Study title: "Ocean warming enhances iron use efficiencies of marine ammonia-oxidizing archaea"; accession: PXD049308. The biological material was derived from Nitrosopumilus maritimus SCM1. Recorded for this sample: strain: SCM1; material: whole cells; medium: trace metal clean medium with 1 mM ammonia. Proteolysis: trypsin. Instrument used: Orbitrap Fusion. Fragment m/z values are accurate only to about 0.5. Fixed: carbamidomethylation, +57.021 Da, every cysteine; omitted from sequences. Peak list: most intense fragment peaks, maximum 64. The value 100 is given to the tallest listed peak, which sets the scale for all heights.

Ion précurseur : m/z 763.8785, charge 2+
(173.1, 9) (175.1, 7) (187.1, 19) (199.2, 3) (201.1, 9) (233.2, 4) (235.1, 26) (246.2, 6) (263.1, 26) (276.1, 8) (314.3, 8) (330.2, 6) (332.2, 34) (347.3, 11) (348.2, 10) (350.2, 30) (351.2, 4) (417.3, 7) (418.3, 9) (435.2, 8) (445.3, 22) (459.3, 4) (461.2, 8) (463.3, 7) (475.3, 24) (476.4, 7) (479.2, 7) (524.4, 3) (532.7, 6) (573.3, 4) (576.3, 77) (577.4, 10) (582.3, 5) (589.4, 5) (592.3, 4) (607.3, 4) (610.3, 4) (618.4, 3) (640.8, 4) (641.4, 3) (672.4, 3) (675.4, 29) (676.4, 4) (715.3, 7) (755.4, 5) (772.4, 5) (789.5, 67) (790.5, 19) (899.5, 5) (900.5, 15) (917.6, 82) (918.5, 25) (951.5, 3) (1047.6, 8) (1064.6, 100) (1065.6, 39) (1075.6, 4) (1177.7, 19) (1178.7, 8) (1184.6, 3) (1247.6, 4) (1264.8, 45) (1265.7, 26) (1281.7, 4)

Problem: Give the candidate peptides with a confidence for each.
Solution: MMSLFQNVTGATAR
Match probability: 99%

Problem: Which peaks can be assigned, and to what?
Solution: 1064.6 = y10+ | 917.6 = y9+ | 576.3 = y6+ | 789.5 = y8+ | 1264.8 = y12+ | 1065.6 = y10+ M+1 | 332.2 = b3-H2O+ | 350.2 = b3+ | 675.4 = y7+ | 235.1 = a2+ | 263.1 = b2+ | 1265.7 = y12+ M+1 | 918.5 = y9+ M+1 | 475.3 = y5+ | 445.3 = b4-H2O+ | 1177.7 = y11+ | 790.5 = y8+ M+1 | 900.5 = y9-NH3+ | 347.3 = y3+ | 577.4 = y6+ M+1 | 418.3 = y4+ | 435.2 = a4+ | 1178.7 = y11+ M+1 | 1047.6 = y10-NH3+ | 476.4 = y5+ M+1 | 175.1 = y1+ | 463.3 = b4+ | 246.2 = y2+ | 330.2 = y3-NH3+ | 532.7 = y10++ | 899.5 = y9-H2O+ | 582.3 = a5+ | 772.4 = y8-NH3+ | 589.4 = y11++ | 351.2 = b3+ M+1 | 592.3 = b5-H2O+ | 1247.6 = y12-NH3+ | 676.4 = y7+ M+1 | 610.3 = b5+ | 1281.7 = b12+ | 459.3 = y9++ | 951.5 = b8+

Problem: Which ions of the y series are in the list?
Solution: y1, y2, y3, y4, y5, y6, y7, y8, y9, y10, y11 and y12.

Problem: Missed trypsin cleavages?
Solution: Count: 0.